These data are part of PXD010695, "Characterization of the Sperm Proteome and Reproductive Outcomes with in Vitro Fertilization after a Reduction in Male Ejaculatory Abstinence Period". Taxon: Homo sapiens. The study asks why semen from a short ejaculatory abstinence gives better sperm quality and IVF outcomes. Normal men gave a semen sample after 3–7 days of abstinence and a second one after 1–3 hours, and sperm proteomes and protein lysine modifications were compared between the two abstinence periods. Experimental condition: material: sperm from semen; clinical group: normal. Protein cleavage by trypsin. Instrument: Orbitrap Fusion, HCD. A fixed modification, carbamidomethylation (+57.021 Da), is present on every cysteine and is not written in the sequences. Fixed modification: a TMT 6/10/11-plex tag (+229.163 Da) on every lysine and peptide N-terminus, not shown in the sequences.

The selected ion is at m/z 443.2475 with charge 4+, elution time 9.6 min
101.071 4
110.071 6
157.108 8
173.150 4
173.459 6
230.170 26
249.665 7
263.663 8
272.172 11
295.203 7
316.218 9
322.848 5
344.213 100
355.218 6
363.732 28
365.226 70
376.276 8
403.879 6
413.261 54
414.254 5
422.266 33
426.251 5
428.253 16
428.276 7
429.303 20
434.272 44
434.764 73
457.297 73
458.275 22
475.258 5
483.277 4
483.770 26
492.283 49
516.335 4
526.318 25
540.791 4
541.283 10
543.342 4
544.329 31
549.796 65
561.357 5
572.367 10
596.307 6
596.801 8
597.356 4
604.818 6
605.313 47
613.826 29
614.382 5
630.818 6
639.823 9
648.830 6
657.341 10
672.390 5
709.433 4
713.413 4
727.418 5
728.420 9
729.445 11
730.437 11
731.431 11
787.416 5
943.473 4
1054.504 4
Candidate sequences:
* NLSQDQEHGRK (prob. 99%)
Mods: only the fixed ones | Elemental formula: C68[13C]8H126N22[15N]2O24 | Theoretical neutral mass: 1768.9586 Da | Precursor mass error: +1.3 ppm | Share of listed intensity explained: 57% | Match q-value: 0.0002
Identified fragments:
- 344.213: b1
- 457.297: b2
- 549.796: y7++
- 492.283: y6++
- 605.313: y8-NH3++
- 544.329: b3
- 613.826: y8++
- 363.732: y4++
- 230.170: whole tag
- 483.770: y6-NH3++
- 526.318: b3-H2O
- 429.303: a2
- 428.253: y5++
- 541.283: y7-NH3++
- 657.341: y9++
- 572.367: y3-NH3
- 316.218: a1
- 376.276: y1
- 295.203: y3++
- 355.218: y4-NH3++
- 604.818: y8-H2O++
- 110.071: immonium H
- 648.830: y9-NH3++
- 672.390: b4
- 787.416: b5
- 483.277: y6-H2O++
- 540.791: y7-H2O++
- 516.335: a3
- 709.433: y4-NH3
- 101.071: immonium Q